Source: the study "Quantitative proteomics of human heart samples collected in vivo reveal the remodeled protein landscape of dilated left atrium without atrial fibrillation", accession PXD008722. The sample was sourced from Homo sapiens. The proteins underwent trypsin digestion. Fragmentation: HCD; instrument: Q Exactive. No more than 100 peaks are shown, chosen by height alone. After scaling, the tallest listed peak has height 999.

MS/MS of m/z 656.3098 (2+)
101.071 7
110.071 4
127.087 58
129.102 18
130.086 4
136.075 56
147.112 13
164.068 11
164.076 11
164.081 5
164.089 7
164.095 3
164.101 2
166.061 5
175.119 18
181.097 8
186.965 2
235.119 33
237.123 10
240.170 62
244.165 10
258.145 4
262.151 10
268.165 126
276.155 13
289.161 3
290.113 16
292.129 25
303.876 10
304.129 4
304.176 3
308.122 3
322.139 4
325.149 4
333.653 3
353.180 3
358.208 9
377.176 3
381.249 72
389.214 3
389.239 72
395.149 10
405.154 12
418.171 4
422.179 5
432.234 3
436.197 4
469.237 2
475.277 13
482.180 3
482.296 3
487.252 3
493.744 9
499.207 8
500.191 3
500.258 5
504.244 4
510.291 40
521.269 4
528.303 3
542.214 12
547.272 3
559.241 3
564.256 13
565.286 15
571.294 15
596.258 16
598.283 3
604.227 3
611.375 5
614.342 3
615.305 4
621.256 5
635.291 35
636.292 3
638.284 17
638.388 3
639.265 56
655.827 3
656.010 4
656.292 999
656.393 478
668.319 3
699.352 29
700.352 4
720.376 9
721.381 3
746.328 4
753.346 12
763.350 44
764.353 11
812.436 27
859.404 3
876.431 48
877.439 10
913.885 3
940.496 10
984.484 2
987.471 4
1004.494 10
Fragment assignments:
- y1, 175.119
- y2, 289.161
- y3, 436.197
- y4, 564.256
- y5, 635.291
- y6, 763.350
- y8, 1004.494
- b3, 308.122
- y4-64, 500.258
- y5-64, 571.294
- y6-64, 699.352
- y6-17, 746.328
- y7-64, 812.436
- y8-64, 940.496
- y8-17, 987.471
- b3-18, 290.113
- b4-18, 418.171
- imm(Q), 101.071
- imm(Y), 136.075
- y5 iso1, 636.292
- y6-64 iso1, 700.352
- y6 iso1, 764.353
Candidate peptides: {"GSYQLQAQM[Oxidation]NR": 0.99}
Explained intensity: 12%
Bond coverage: 7 of 10
From protein: WD repeat-containing protein 13 (WDR13, Q9H1Z4)
Location: 115-125
Observed mass: 1310.605 Da